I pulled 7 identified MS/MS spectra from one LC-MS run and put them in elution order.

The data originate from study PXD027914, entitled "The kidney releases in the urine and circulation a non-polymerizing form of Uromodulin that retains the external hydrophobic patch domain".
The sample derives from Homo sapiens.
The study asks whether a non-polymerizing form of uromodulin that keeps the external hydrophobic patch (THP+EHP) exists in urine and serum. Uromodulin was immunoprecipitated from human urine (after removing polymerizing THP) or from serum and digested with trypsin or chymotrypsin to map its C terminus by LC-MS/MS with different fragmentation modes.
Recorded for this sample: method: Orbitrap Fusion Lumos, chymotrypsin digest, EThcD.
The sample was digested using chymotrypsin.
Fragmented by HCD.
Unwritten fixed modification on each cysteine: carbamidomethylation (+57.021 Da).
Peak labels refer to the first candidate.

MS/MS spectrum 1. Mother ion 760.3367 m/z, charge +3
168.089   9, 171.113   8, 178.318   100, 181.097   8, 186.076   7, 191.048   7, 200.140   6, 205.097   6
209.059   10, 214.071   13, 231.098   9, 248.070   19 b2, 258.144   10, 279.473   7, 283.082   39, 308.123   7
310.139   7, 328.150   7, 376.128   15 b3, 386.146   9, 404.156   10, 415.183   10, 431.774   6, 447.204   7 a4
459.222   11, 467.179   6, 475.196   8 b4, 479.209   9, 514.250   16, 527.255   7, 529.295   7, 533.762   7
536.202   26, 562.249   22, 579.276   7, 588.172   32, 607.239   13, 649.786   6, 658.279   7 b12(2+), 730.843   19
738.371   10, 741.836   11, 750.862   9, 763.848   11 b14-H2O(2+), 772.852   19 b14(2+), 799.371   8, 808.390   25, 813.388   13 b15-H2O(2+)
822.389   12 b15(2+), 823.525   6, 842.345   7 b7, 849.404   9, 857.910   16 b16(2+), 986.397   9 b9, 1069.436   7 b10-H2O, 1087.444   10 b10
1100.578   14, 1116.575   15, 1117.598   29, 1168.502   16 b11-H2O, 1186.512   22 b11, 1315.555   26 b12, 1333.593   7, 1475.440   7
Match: SCQVTHEGSTVEKTVAPAECS with an M+2 precursor [strong]

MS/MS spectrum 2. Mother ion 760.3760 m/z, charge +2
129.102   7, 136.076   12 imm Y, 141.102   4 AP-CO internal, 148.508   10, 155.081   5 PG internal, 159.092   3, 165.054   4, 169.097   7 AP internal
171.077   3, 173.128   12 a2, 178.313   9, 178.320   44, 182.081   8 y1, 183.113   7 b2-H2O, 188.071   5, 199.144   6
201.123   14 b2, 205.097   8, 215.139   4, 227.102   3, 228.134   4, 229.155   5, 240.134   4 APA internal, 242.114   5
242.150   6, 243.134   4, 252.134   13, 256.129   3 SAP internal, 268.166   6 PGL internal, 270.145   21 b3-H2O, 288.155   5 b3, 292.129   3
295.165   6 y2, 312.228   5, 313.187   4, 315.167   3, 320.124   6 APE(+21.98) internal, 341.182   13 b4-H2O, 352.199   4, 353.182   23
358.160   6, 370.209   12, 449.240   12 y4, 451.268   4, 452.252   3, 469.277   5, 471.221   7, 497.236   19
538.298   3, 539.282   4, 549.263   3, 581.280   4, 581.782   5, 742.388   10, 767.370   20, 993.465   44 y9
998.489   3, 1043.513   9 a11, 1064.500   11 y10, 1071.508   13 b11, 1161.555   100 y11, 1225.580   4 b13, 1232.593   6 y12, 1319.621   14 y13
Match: VTSAPAPEPQAPGLY plus a sodium ion in place of a proton (+21.982 Da), site not determined [strong]

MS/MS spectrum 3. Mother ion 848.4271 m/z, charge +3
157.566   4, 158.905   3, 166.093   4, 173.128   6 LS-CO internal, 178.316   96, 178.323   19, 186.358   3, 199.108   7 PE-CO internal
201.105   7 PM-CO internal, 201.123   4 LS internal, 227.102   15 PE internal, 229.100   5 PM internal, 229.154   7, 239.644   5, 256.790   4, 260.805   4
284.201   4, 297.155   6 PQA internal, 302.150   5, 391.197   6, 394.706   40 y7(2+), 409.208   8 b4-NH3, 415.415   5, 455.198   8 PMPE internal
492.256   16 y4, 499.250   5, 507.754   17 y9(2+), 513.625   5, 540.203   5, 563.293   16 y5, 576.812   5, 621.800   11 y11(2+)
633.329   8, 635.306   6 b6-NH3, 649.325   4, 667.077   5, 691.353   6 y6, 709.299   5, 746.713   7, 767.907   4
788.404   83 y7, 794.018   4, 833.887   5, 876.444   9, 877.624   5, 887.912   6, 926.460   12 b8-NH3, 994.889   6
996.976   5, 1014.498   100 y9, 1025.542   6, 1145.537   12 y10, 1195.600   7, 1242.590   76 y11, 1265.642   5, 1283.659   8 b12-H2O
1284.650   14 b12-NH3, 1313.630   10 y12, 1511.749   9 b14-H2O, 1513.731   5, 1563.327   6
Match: QPLSPEKYVTSAPMPEPQAPGRY [strong]

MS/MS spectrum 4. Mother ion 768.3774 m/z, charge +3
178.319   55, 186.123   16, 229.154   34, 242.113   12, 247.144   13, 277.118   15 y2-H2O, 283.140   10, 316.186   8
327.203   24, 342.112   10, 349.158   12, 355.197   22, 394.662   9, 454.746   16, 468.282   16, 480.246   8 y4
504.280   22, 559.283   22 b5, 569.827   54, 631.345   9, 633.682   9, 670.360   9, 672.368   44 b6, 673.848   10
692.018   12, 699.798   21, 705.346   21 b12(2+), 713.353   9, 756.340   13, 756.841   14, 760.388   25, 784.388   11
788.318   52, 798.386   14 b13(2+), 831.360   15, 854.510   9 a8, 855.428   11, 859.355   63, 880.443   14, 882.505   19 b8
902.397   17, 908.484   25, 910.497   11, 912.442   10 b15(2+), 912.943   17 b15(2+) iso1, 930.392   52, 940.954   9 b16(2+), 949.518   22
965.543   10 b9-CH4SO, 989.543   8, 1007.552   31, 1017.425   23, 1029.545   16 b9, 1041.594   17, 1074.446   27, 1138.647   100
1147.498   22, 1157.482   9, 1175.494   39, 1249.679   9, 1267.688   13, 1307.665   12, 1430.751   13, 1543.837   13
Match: RSVSELPIM(+15.99)HQDWLN(+0.98)GKEF [strong]

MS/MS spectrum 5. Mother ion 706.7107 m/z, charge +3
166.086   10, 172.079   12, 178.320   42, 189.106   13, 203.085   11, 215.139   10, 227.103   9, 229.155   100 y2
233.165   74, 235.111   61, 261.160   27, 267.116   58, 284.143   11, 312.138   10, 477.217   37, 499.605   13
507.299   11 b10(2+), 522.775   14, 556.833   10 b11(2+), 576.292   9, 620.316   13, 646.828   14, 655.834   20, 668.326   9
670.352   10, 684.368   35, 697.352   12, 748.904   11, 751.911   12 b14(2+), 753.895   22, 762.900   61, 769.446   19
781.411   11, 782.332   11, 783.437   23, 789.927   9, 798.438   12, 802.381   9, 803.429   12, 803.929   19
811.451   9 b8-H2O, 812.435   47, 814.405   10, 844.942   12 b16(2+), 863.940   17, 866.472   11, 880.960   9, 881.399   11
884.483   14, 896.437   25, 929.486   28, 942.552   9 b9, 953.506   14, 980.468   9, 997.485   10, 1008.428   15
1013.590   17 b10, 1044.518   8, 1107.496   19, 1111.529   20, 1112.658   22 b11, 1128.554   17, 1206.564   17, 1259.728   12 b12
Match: VTIALHHGLAVFQDEGAEPL with an M+1 precursor [strong]

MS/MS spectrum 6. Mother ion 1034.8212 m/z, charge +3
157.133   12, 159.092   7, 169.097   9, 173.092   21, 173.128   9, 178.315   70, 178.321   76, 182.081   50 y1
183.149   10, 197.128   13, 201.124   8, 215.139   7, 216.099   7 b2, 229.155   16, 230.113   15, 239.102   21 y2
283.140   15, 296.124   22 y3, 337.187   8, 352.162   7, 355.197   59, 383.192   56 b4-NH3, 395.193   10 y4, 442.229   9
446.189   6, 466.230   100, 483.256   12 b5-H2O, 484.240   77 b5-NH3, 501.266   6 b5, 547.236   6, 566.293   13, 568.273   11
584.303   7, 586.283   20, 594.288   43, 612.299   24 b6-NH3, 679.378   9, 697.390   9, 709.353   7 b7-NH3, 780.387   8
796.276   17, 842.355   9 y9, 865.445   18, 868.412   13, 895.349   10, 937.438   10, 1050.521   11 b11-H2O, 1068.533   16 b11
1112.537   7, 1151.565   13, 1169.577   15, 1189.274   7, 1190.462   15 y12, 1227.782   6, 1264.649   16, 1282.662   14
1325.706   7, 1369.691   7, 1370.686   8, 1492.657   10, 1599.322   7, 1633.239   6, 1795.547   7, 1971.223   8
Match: QSALTQPPSASGSLGQSVTISCTGTSSDVGGY with an M+2 precursor [strong]

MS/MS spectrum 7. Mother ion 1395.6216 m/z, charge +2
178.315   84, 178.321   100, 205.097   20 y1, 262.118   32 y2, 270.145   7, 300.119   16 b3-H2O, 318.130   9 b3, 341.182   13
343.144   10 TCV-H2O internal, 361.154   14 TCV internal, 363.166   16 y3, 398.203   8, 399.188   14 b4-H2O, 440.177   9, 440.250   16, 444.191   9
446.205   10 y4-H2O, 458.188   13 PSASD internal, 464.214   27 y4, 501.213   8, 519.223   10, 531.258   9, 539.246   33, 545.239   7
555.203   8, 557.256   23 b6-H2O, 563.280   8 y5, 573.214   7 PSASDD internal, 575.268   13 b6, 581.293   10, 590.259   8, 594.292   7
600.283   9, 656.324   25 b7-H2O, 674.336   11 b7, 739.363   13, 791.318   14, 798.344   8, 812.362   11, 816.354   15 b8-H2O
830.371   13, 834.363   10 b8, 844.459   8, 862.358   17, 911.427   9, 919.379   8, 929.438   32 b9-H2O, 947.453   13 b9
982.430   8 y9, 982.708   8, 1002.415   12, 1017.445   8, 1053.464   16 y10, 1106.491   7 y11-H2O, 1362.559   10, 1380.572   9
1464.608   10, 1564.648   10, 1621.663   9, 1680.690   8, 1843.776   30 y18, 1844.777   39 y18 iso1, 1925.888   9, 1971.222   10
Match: SQ(+0.98)TVSAVCLPSASDDFAAGTTCVTTGW [strong]